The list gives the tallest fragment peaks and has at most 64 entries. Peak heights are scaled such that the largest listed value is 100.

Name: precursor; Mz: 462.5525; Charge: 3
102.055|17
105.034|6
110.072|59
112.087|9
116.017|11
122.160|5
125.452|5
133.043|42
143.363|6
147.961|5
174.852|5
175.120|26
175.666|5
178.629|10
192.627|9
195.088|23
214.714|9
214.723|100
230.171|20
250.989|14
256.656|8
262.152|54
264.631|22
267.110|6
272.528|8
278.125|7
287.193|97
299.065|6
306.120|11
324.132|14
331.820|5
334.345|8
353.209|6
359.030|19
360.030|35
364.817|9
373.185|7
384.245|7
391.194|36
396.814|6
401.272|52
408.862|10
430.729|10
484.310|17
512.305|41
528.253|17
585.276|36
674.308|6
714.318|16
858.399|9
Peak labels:
mz,ion
175.120,y(1) +R
262.152,y(2) +S
391.194,y(3) +E
528.253,y(4) +H
264.631,y(4)++
585.276,y(5) +G
714.318,y(6) +E
287.193,b(1) +(tmt)-G
384.245,b(2) +P
512.305,b(3) +Q
858.399,b(6) +C(cam)EG
373.185,y(3)-H2O
484.310,a(3)
195.088,internal GH
267.110,internal HE
306.120,internal EGH-H2O
324.132,internal EGH
102.055,imm(E)
110.072,imm(H)
112.087,imm(R-NH3)
133.043,imm(C(cam))
230.171,tag ion
Sequence: (tmt)-GPQC(cam)EGHESR, 0.99
Mods: a TMT 6/10/11-plex tag on the N-terminus and carbamidomethylation on C4; Elemental formula: C52[13C]4H89N18[15N]O20S; Monoisotopic mass: 1384.6357 Da; Error: +0.0 ppm; Intensity explained: 60%; Backbone bonds with an ion: 9 of 9; From protein: SH3 and PX domain-containing protein 2B (SH3PXD2B, A1X283); Residues: 780-789; Organism: Homo sapiens

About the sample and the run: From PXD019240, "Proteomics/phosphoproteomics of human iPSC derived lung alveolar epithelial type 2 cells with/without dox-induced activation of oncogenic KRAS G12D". The sample derives from Homo sapiens. Conditions of this sample: strain: iPSC line with NKX2-1 GFP and SFTPC tdTomato reporters; material: iPSC-derived alveolar epithelial type 2 cells; genotype: doxycycline-inducible KRAS G12D in AAVS1; extract: whole proteome; tmt mix: doxycycline vs vehicle. Proteins were subjected to digestion with trypsin. MS instrument: Q Exactive HF-X. Fragment peaks have been charge-reduced to 1+ wherever their charge could be determined.